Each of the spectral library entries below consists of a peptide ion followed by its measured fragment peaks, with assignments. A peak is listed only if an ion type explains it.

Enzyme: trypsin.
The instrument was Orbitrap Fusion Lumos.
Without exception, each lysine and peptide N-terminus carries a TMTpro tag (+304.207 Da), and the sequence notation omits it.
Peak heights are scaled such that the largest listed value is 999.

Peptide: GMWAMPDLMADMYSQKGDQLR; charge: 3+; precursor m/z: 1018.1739
213.0868	133	internal-PD
305.2126	145	tag ion
326.1695	159	internal-PDL
362.2350	133	b1
416.2603	823	y3
493.2751	244	b2
588.3103	184	y5
651.3585	211	a3
679.3528	475	b3
750.3915	999	b4
765.4067	389	y10^2
881.4319	999	b5
980.4936	178	y14^2
1086.5400	279	y16^2
1087.0453	459	y16^2 13C
1093.5104	374	b7
1152.0548	128	y17^2
1235.7014	256	y8
1523.7104	102	b11
1529.8070	239	y10
1715.8766	126	y12
2172.0696	261	y16
Reliability: 99%

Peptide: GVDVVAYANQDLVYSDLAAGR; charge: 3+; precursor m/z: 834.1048
136.0753	371	Imm-Y
175.1186	73	y1
207.1124	52	internal-AY-28
232.1398	86	y2
235.1071	109	internal-AY
243.1086	41	internal-NQ
244.0934	42	internal-QD
303.1770	131	y3
305.2143	48	tag ion
358.1342	149	internal-NQD
374.2139	132	y4
429.1714	50	internal-ANQD
461.3027	52	b2
487.2975	355	y5
576.3292	563	b3
602.3257	82	y6
647.4044	42	a4
675.3978	966	b4
689.3565	317	y7
746.4719	64	a5
774.4657	697	b5
845.5024	999	b6
852.4185	749	y8
951.4858	396	y9
980.5739	59	a7
1008.5674	304	b7
1064.5758	200	y10
1079.6014	147	b8
1179.6005	242	y11
1193.6451	42	b9
1307.6539	82	y12
1421.6913	111	y13
1436.7229	39	b11
1492.7462	40	y14
1493.7416	67	y14 13C
Reliability: 99%

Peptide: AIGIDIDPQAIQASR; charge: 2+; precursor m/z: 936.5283
226.1182	14	internal-PQ
305.2133	37	tag ion
348.2544	51	a1
376.2510	229	b1
489.3335	85	b2
546.3567	33	b3
631.4398	17	a4
645.3610	16	y6
659.4379	36	b4
774.4634	93	b5
852.4599	21	y8-18
853.4474	35	y8-17
870.4764	999	y8
887.5485	29	b6
927.5164	24	parent-18^2
985.5016	31	y9
1002.5783	265	b7
1098.5884	101	y10
1213.6067	36	y11
1326.6907	18	y12
1383.7130	91	y13
1496.7959	47	y14
Reliability: 99%

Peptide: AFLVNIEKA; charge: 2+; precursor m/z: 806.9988
305.2150	423	tag ion
348.2590	184	a1
376.2510	918	b1
522.3575	642	y2
523.3193	545	b2
636.4014	999	b3
651.3988	495	y3
735.4734	956	b4
762.4742	291	b8^2
764.4822	498	y4
849.5103	808	b5
878.5266	658	y5
962.5997	261	b6
977.5955	282	y6
1090.6665	232	y7
1091.6387	206	b7
1237.7542	210	y8
Reliability: 99%